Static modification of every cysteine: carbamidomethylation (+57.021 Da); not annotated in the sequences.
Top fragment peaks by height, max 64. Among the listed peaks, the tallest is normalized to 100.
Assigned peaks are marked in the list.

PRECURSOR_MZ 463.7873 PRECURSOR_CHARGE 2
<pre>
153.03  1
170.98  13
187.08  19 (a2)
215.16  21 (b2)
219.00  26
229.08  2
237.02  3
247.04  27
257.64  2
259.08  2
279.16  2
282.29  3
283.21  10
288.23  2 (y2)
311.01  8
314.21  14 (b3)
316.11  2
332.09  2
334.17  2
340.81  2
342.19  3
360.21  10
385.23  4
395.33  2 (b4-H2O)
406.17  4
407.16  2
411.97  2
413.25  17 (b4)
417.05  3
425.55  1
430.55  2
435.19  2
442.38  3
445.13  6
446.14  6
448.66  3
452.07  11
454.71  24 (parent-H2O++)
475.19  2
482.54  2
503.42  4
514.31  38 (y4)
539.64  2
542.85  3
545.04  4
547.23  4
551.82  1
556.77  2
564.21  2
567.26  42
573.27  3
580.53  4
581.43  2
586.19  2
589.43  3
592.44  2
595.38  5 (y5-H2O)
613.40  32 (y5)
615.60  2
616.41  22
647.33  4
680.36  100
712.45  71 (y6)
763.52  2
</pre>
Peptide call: TLVVPEIR
Certainty: 99%
Chemical formula: C42H75N11O12
Calculated monoisotopic mass: 925.5597 Da
Precursor mass error: +0.4 ppm
Share of listed intensity explained: 39%
Backbone bonds with an ion: 4 of 7
Source protein: Putative pyruvate, phosphate dikinase regulatory protein (yqfL, P54470)
Position in protein: 66-73
Taxon: Bacillus subtilis
Residues the ladder does not order: T1-L2, P5-E6, I7-R8

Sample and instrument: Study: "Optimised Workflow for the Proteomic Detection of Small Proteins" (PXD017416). Source species: Bacillus subtilis subsp. subtilis str. 168. Sample conditions: strain: 168 trp+; material: cells; extract: trypsin digest; method: LTQ Orbitrap Elite, CID. Digestion: trypsin. Fragmentation was done with CID. Expect fragment mass errors of up to 0.5 m/z.